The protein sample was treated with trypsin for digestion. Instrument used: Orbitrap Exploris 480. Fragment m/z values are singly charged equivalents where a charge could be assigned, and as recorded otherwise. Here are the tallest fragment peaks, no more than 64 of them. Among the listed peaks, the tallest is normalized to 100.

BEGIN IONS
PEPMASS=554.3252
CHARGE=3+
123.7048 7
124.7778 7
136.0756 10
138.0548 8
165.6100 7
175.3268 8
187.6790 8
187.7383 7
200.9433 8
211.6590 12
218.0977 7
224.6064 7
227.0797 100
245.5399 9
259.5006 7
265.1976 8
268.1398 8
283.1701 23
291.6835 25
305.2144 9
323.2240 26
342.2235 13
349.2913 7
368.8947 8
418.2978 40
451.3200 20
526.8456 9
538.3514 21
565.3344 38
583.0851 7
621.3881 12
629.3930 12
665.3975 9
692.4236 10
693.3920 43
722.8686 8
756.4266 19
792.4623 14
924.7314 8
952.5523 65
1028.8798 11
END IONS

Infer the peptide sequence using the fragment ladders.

Precursor (3+) at m/z 554.3252: neutral mass 1659.954 Da.

y ladder as read from the C-terminus, with water plus a proton (19.018) as the base:
y1 451.3200: +432.3022 = K(+304.21)
y2 538.3514: +87.0314 = S
y4 756.4266: +218.0752 = a gap that could be A + M(+15.99), or M + S
Step from the final y ion to the whole peptide (MH+): 904.53 = a gap, left open

In the b series, reading runs from the N-terminus and begins at a proton (1.007):
b1 418.2978: +417.2905 = L/I with the terminal +304.21
b2 565.3344: +147.0366 = M(+15.99)
b3 693.3920: +128.0576 = Q
b4 792.4623: +99.0703 = V

The complement of y 756.4266 lies 113.08 from b 792.4623: L/I

The steps fix [+304.2071]-LM[+15.9949]QVL{218.0752}SK[+304.2071], where a mass stands for residues that they leave open. Read L as L or I.

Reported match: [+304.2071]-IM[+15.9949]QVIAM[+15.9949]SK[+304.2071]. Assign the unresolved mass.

AM[+15.9949] accounts for the 218.0752 gap (calc. 218.073).
Total: 1659.955 Da calculated, 1659.954 Da from the precursor.

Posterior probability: 99%
Peak labels: 305.21 is tag ion, 418.30 is b1, 451.32 is y1, 538.35 is y2, 565.33 is b2, 621.39 is y3-CH4SO, 629.39 is b3-CH4SO, 665.40 is a3, 692.42 is y4-CH4SO, 693.39 is b3, 756.43 is y4, 792.46 is b4